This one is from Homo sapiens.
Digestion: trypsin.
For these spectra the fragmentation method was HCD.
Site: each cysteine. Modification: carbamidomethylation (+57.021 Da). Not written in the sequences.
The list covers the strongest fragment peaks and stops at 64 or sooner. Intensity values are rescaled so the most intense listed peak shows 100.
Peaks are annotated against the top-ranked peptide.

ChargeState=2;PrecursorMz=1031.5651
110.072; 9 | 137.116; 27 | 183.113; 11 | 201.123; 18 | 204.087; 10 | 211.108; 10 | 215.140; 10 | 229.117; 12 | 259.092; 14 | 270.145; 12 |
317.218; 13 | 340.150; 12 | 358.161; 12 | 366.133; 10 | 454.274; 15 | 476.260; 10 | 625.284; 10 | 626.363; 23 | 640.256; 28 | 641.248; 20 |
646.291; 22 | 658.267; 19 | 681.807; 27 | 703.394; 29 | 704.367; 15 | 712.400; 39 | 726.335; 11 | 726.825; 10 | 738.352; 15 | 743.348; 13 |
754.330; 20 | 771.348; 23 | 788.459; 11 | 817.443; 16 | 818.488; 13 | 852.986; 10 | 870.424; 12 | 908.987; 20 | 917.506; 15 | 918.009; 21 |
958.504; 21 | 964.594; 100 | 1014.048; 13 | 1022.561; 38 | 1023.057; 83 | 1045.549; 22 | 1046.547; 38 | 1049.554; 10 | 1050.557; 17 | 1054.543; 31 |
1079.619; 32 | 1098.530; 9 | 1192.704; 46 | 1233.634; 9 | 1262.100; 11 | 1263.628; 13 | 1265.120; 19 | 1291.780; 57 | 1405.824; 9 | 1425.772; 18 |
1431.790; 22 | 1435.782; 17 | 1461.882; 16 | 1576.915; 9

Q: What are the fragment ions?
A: 317.218 [y3]; 454.274 [y4]; 626.363 [y6]; 964.594 [y9]; 1079.619 [y10]; 1192.704 [y11]; 1291.780 [y12]; 1461.882 [y14]; 788.459 [y15^2]; 852.986 [y16^2]; 917.506 [y17^2]; 229.117 [b2]; 358.161 [b3]; 658.267 [b6]; 771.348 [b7]; 870.424 [b8]; 1098.530 [b10]; 908.987 [b17^2]; 958.504 [b18^2]; 211.108 [b2-18]; 340.150 [b3-18]; 640.256 [b6-18]; 641.248 [b6-17]; 754.330 [b7-17]; 201.123 [a2]; 1022.561 [prec-18^2]; 1023.057 [prec-17^2]; 259.092 [internal EE]; 110.072 [imm(H)]; 918.009 [y17^2 iso1]

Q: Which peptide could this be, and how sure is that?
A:
1) EVEENGIVLDPLKATHAVK - 99%

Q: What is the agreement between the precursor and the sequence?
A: The calculated m/z comes out at 1031.5626, for an error of +2.4 ppm.

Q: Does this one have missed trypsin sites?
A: The missed-cleavage count is 1, with no cut after K13.

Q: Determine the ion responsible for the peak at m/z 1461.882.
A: The ion y14 accounts for m/z 1461.882: the last 14 residues (GIVLDPLKATHAVK), charge 1+.

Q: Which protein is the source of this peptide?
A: Ceramide transfer protein (CERT1, Q9Y5P4), residues 433 to 451.